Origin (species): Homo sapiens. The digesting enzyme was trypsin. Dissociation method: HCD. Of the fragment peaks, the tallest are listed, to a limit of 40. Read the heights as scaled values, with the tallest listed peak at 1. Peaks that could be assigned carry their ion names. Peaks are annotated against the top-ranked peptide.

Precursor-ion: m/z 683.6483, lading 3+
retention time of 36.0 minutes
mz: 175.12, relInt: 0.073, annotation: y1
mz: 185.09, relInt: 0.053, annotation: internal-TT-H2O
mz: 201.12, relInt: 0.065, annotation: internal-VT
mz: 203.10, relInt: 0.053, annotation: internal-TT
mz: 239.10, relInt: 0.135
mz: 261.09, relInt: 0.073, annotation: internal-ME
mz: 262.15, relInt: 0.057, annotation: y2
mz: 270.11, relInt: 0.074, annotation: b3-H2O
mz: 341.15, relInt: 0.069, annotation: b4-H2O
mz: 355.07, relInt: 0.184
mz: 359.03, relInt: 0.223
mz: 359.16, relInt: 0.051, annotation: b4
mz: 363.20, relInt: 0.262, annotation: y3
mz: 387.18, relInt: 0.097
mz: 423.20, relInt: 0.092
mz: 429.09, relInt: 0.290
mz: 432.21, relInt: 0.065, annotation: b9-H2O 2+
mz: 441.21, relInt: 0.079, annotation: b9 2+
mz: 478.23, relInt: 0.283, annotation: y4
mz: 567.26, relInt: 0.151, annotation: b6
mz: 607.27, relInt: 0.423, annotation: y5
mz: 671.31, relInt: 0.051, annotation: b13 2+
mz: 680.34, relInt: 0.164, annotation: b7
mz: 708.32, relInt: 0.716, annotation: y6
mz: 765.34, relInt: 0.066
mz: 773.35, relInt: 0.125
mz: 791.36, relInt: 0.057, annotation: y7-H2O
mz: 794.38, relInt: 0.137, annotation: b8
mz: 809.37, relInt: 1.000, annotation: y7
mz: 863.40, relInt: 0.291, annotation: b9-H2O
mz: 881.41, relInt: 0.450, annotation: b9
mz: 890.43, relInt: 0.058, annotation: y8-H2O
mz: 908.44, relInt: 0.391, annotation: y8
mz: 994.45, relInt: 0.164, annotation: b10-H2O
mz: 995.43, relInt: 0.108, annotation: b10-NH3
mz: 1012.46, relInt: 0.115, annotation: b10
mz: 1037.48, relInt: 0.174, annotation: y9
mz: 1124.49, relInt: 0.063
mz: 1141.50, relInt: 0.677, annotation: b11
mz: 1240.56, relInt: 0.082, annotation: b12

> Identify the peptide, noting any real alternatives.
[Acetyl]-GTSAAHLNSMEVTTEDTSR (99%)

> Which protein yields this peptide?
Uncharacterized protein C11orf24 (C11orf24, Q96F05), residues 68 to 86.

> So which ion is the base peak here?
The m/z 809.37 peak is y7, meaning the last 7 residues (TTEDTSR), charge 1+.